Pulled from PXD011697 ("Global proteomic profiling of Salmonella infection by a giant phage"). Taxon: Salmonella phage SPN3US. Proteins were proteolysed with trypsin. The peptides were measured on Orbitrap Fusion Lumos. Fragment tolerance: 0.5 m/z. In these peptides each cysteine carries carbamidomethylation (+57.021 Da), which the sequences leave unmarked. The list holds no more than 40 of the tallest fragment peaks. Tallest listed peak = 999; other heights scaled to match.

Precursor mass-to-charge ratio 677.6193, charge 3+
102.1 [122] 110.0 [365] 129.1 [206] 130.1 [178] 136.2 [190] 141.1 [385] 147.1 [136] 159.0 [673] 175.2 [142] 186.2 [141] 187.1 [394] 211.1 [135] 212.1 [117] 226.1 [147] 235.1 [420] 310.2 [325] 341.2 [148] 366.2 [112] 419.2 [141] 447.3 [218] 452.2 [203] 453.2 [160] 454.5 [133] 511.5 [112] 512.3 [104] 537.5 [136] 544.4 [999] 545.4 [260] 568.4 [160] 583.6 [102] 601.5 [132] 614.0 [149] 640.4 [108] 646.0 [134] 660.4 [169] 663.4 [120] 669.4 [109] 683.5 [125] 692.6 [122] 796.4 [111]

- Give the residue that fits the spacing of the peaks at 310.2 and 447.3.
  Gap of 137.1 observed, consistent with residue mass 137.1 for histidine (H).

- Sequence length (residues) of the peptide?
  17 residues long.

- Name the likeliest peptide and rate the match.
  GEENDM(ox)LDDSHIDPHYK
Confidence: near certain, 99%

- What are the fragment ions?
  110.0,imm. H
129.1,y1-H2O
136.2,imm. Y
147.1,y1
187.1,b2
310.2,y2
447.3,y3
544.4,y4
545.4,y4 isotope
614.0,y10++

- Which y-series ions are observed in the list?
  y1, y2, y3, y4 and y10.

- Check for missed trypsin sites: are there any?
  No missed sites.

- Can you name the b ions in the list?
  b2.

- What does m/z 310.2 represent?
  That peak, m/z 310.2, is y2: the last 2 residues (YK), charge 1+.